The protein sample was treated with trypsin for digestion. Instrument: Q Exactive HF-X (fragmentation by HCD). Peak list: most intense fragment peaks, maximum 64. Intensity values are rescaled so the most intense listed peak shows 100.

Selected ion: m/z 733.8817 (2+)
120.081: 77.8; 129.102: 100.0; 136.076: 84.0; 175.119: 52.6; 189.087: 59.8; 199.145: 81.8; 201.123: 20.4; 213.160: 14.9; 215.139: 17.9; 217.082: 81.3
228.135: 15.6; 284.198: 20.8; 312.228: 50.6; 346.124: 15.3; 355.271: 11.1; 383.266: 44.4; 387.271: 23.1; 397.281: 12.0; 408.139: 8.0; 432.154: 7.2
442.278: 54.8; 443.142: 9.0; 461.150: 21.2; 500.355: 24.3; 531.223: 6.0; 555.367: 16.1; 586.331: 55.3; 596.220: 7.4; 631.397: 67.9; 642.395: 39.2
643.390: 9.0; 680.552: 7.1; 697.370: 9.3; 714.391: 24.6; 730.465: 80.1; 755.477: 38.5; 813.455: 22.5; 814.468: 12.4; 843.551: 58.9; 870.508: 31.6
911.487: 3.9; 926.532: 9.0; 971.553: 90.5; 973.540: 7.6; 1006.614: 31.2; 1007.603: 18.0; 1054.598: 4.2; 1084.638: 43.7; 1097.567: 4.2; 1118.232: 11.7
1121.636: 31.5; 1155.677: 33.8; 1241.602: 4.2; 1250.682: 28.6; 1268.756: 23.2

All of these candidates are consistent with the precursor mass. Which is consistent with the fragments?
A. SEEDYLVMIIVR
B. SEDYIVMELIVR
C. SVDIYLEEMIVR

Answer: A (SEEDYLVMIIVR).

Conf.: 99%
Ion assignments: 136.08 [imm(Y)], 175.12 [y1], 189.09 [a2], 217.08 [b2], 346.12 [b3], 387.27 [y3], 408.14 [int(EDY)], 443.14 [b4-H2O], 461.15 [b4], 500.36 [y4], 631.40 [y5], 730.47 [y6], 843.55 [y7], 1006.61 [y8], 1121.64 [y9], 1250.68 [y10]